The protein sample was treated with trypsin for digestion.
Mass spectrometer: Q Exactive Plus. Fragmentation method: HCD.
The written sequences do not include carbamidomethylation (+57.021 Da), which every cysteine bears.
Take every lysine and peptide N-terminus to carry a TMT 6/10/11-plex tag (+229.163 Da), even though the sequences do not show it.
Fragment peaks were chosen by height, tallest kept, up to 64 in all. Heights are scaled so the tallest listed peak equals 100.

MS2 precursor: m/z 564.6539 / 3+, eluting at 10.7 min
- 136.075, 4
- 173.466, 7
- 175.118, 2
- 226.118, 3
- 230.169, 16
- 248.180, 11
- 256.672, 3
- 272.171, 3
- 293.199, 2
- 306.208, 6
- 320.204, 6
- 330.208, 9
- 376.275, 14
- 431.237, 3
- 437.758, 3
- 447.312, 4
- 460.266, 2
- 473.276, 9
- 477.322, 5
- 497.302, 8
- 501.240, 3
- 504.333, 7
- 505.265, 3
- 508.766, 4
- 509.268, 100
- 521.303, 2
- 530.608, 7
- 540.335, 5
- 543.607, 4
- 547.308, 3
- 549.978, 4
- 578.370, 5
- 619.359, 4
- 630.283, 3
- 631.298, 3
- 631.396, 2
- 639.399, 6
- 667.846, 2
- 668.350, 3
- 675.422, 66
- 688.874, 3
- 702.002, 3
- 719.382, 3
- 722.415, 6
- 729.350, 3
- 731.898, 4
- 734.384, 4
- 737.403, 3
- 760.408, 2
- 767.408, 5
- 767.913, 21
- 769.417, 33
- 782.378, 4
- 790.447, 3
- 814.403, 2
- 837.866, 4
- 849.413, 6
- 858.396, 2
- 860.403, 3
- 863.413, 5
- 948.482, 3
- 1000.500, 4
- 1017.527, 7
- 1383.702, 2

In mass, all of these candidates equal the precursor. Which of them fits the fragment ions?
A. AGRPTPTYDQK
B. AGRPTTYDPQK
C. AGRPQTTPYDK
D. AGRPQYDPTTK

D; AGRPQYDPTTK. b and y ions matched to peaks: 3 for A, 2 for B, 1 for C and 7 for D.

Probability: 99%
Assignments:
mz,ion
136.075,immonium Y
226.118,internal PQ
230.169,cleaved tag
376.275,y1
477.322,y2
497.302,b3-NH3
509.268,b7 2+
578.370,y3
675.422,y4
722.415,b5-NH3
790.447,y5
1000.500,b7-NH3
1017.527,b7